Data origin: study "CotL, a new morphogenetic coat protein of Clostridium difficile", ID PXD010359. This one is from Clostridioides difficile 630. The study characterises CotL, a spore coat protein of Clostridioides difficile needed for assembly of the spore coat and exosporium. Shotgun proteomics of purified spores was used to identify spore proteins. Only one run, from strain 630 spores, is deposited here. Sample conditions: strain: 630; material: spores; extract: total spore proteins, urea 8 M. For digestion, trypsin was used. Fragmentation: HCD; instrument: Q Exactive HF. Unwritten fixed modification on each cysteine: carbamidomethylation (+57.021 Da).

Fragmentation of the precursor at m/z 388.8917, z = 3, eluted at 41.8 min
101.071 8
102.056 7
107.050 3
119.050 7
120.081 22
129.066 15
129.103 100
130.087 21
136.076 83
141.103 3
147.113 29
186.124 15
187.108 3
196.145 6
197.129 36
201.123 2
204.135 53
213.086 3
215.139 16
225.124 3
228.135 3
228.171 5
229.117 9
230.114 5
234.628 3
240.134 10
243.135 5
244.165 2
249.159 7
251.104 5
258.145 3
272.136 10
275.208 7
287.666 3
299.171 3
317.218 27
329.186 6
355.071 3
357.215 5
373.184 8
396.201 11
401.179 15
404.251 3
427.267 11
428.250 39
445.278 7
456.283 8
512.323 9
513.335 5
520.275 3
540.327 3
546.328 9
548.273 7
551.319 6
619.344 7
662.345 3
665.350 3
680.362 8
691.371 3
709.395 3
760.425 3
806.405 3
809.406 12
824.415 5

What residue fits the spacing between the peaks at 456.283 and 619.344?
The gap is 163.061, which matches tyrosine (Y), residue mass 163.063.

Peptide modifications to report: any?
Nope.

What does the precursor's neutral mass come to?
Result 1163.653 Da; calc: (m/z − 1.00728) × 3.

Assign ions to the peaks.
[(147.113, "y1"), (204.135, "y2"), (317.218, "y3"), (445.278, "y4"), (546.328, "y5"), (709.395, "y6"), (824.415, "y7"), (228.171, "b2"), (456.283, "b4"), (619.344, "b5"), (129.103, "y1-H2O"), (130.087, "y1-NH3"), (186.124, "y2-H2O"), (187.108, "y2-NH3"), (427.267, "y4-H2O"), (428.250, "y4-NH3"), (806.405, "y7-H2O"), (201.123, "int ID-CO"), (229.117, "int ID"), (230.114, "int TQ"), (299.171, "int QLG"), (357.215, "int KID"), (520.275, "int KIDY"), (101.071, "immonium Q"), (136.076, "immonium Y")]

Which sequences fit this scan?
  VKIDYTQLGK (confident)
Likely also present: EIIEEFEKK (3+), giving b2 243.135, y2 275.208, y3 404.251, y4 551.319, y5 680.362, y6 809.406